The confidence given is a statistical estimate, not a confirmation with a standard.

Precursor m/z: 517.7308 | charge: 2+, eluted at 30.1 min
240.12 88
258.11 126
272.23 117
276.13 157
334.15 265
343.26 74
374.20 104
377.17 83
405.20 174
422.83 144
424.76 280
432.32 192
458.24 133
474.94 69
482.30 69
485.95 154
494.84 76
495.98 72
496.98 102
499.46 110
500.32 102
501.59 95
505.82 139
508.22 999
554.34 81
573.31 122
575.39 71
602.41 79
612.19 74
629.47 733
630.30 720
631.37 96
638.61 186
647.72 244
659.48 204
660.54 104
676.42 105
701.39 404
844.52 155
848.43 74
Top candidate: [Carbamidomethyl]-EAFQDDPR
Confidence: possible, 50%
Other possibilities: E[Carbamidomethyl]AFQDDPR, unlikely, 35%
These differ only in where the modification sits.
From protein: Cullin-5 (Cul5, Q9D5V5)
Residues: 357-364
Peak identities, assuming the first: 240.12 = b2-H2O | 258.11 = b2 | 272.23 = y2 | 377.17 = a3 | 405.20 = b3 | 424.76 = y7++ | 612.19 = y5-H2O | 848.43 = y7

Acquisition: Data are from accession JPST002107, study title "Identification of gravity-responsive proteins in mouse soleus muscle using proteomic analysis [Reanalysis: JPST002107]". This one is from Mus musculus. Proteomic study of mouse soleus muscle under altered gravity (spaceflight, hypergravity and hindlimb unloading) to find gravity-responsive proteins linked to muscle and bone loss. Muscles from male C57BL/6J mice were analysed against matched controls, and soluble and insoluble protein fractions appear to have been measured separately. The sample: strain: C57BL/6J; material: soleus muscle; treatment: hindlimb unloading. Proteolysis was carried out with trypsin. Instrument for these spectra: LTQ Orbitrap Elite. Fragment tolerance: 0.5 m/z.